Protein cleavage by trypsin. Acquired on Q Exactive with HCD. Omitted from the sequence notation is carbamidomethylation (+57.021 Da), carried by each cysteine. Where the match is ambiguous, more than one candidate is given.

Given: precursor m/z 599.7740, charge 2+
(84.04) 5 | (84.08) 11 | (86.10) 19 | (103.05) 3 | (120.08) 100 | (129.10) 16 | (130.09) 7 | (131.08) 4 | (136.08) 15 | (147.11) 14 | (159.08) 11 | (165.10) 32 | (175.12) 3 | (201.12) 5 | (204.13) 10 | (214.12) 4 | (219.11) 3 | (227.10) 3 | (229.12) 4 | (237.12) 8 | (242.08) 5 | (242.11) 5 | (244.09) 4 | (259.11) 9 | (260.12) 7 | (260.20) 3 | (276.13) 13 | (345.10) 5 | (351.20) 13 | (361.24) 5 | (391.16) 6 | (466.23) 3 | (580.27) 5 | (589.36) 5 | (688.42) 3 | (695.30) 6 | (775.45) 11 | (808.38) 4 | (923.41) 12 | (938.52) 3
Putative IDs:
1) FQDIDNDFGK (99%)
Modifications: none
Formula: C53H75N13O19
Theoretical neutral mass: 1197.5302 Da
Bonds covered: 8 of 9
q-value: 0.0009
Order not shown by the fragments: F1-Q2
Explained peaks: 120.08 -> immonium F | 86.10 -> immonium L/I | 129.10 -> y(1)-H2O | 147.11 -> y(1) | 276.13 -> b(2) | 351.20 -> y(3) | 923.41 -> y(8) | 84.08 -> immonium K-NH3 | 204.13 -> y(2) | 259.11 -> b(2)-NH3 | 130.09 -> y(1)-NH3 | 695.30 -> y(6) | 391.16 -> b(3) | 345.10 -> internal-DND | 580.27 -> y(5) | 84.04 -> immonium Q-NH3 | 201.12 -> internal-DI-CO | 244.09 -> internal-QD | 808.38 -> y(7) | 229.12 -> internal-DI | 466.23 -> y(4)